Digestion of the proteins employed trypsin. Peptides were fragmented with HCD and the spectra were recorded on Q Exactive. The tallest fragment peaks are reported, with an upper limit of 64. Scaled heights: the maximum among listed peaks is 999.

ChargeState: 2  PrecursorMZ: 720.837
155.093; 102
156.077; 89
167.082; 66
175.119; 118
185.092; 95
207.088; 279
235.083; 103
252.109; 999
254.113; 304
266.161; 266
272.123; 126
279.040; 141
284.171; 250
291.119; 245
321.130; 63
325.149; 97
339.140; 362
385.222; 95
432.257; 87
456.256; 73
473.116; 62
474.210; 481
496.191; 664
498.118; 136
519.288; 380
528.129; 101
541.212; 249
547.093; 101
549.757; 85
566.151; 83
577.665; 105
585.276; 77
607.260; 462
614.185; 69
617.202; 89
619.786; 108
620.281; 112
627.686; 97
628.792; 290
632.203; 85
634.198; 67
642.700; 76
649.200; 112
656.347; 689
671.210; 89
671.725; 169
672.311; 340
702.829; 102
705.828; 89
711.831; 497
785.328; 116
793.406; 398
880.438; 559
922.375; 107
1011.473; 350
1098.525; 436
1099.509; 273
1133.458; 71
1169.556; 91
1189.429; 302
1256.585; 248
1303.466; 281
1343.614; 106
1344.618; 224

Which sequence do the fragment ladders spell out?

The precursor sits at m/z 720.837 with charge 2+, so the neutral mass is 1439.659 Da.

y ladder, read from the C-terminal end, beginning with water plus a proton (19.018):
y1 175.119: +156.101 = R
y 432.257: +257.138 = possibly E + K, or R + T (order not shown)
y 519.288: +87.031 = S
y 656.347: +137.059 = H
y 793.406: +137.059 = H
y 880.438: +87.032 = S
y 1011.473: +131.035 = M
y 1169.556: +158.083 = possibly A + S, or G + T (order not shown)
y 1256.585: +87.029 = S
y 1343.614: +87.029 = S
Interval from the last y ion to the full peptide (MH+): 97.05 = P

From the N-terminus, the b series, with one proton (1.007) as its origin:
b2 185.092: +184.085 = possibly P + S (order not shown)
b3 272.123: +87.031 = S
b 785.328: +513.205 = unidentified residues
b 922.375: +137.047 = H

Together the steps give PSS[gap 158.083]MSHHS[gap 257.138]R, with each open stretch written as its mass.

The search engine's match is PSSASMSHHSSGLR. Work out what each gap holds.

AS accounts for the 158.083 gap (calc. 158.069).
SGL accounts for the 257.138 gap (calc. 257.138).
Calculated mass 1439.658 Da; observed 1439.659 Da.

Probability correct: 99%
Fragment ions:
y1+	175.12
y4+	432.26
y5+	519.29
y6+	656.35
y7+	793.41
y8+	880.44
y9+	1011.47
y10+	1098.53
y10++	549.76
y11+	1169.56
y11++	585.28
y12+	1256.59
y12++	628.79
y13+	1343.61
y13++	672.31
b2+	185.09
b3+	272.12
b8+	785.33
b9+	922.38
y12-H2O++	619.79
y12-NH3++	620.28
b2-H2O+	167.08
b3-H2O+	254.11
b4-H2O+	325.15
precursor-H2O++	711.83